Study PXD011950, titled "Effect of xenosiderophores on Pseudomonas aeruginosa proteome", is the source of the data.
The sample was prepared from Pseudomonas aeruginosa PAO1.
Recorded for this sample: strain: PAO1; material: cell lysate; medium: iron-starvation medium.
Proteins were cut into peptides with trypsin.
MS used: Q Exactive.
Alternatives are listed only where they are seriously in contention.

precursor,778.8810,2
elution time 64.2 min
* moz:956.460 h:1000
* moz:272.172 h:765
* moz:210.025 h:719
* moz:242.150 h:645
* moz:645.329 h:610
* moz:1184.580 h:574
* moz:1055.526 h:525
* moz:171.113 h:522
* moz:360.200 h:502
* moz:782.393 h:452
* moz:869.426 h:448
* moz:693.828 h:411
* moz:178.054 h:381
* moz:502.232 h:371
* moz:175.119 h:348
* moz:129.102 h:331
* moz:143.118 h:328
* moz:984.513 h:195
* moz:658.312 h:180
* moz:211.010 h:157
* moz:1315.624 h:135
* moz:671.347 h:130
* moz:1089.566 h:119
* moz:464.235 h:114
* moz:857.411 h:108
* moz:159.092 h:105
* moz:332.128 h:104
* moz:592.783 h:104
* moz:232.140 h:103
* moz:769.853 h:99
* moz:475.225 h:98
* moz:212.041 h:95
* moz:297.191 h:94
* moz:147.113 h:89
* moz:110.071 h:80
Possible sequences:
* AVAMEVSSHGLDQGR	near certain
PTMs: none; Chemical formula: C63H105N21O23S; Calculated monoisotopic mass: 1555.7413 Da; Error: +4.0 ppm; Share of listed intensity explained: 68%; Measured neutral mass: 1555.747 Da
Annotated peaks:
m/z 110.07: H immonium
m/z 143.12: a2
m/z 171.11: b2
m/z 175.12: y1
m/z 232.14: y2
m/z 242.15: b3
m/z 332.13: AME internal
m/z 360.20: y3
m/z 475.23: y4
m/z 502.23: b5
m/z 592.78: y11++
m/z 645.33: y6
m/z 658.31: y12++
m/z 693.83: y13++
m/z 782.39: y7
m/z 869.43: y8
m/z 956.46: y9
m/z 1055.53: y10
m/z 1184.58: y11
m/z 1315.62: y12